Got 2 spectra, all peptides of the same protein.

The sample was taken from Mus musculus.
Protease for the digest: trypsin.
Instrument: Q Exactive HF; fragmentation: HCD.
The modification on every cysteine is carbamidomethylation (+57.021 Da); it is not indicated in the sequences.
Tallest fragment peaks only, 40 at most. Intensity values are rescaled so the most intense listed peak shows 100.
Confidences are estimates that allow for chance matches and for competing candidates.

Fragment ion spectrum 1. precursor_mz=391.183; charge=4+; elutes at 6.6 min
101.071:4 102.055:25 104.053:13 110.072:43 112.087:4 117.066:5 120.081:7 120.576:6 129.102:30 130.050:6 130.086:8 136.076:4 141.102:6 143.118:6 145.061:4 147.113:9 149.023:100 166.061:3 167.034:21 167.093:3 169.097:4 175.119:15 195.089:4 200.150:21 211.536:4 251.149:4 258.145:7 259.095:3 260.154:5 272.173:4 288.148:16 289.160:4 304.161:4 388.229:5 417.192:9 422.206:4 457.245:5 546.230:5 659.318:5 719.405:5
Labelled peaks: 147.113 is y1; 422.206 is y3; 288.148 is b2; 417.192 is b3; 546.230 is b4; 659.318 is b5; 129.102 is y1-H2O; 130.086 is y1-NH3; 258.145 is y2-NH3; 260.154 is a2; 101.071 is imm. Q; 102.055 is imm. E; 104.053 is imm. M; 110.072 is imm. H; 112.087 is imm. R-NH3
Peptide: RMEELHSQEM(ox)QK
Confidence: 0.99

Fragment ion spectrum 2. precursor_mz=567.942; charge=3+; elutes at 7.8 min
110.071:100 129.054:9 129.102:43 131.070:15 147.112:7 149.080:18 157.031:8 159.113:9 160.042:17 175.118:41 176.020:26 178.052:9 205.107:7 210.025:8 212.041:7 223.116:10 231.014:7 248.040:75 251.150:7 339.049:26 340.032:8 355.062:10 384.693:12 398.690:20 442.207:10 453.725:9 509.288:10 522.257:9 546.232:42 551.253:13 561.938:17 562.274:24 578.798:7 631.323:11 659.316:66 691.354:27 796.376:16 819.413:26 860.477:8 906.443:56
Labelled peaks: 175.118 is y1; 691.354 is y5; 819.413 is y6; 906.443 is y7; 453.725 is y7(2+); 522.257 is y8(2+); 578.798 is y9(2+); 546.232 is b4; 659.316 is b5; 796.376 is b6; 398.690 is b6(2+); 442.207 is b7(2+); 631.323 is a5; 561.938 is precursor-H2O(3+); 251.150 is int. LH; 110.071 is imm. H; 562.274 is precursor-H2O(3+) 13C
Peptide: RMEELHSQEMQKR
Confidence: 0.99

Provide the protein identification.
Splicing factor, proline- and glutamine-rich (Sfpq, Q8VIJ6).

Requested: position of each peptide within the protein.
RMEELHSQEMQK (540-551), RMEELHSQEMQKR (540-552).

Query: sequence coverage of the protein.
13 of 699 residues (2%).